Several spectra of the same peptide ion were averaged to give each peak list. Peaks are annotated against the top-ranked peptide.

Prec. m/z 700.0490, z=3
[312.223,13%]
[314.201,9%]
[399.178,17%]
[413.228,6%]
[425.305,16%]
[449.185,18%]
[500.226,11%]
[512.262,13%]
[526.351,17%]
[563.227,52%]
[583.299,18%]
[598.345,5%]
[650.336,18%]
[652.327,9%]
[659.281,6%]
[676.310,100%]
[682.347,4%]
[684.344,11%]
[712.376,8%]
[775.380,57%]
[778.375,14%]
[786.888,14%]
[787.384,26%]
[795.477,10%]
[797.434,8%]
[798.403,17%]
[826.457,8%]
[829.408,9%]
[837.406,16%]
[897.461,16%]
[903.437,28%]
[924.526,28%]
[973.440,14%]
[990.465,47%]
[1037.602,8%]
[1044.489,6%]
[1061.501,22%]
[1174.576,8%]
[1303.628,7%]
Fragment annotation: y3 +NC[+57.0215]R 449.19, y4 +N 563.23, y5 +L 676.31, y6 +V 775.38, y7 +Q 903.44, y8 +S 990.47, y9 +A 1061.50, y10 +L 1174.58, y11 +E 1303.63, y14^2+ +PTA 786.89, y15^2+ +T 837.41, b3 +VIV 312.22, b4 +L 425.31, b5 +T 526.35, b8 +PTA 795.48, b9 +E 924.53, b10 +L 1037.60, y5-NH3 659.28, y8-NH3 973.44, y9-NH3 1044.49, y14-NH3^2+ 778.38, internal VLT 314.20, internal PTAE 399.18, internal LTPT 413.23, internal PTAEL 512.26, internal PTAELA 583.30, y14^2+ isotope 787.38
Top candidate: VIVLTPTAELASQVLNNC[+57.0215]R 0.99
Chemical formula: C90H156N26O29S
Matched intensity: 83%
Bonds covered: 12 of 18
Order not shown by the fragments: V1-V3, P6-A8, N17-R19

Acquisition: The sample was sourced from Zea mays. Peptide fragmentation: CID.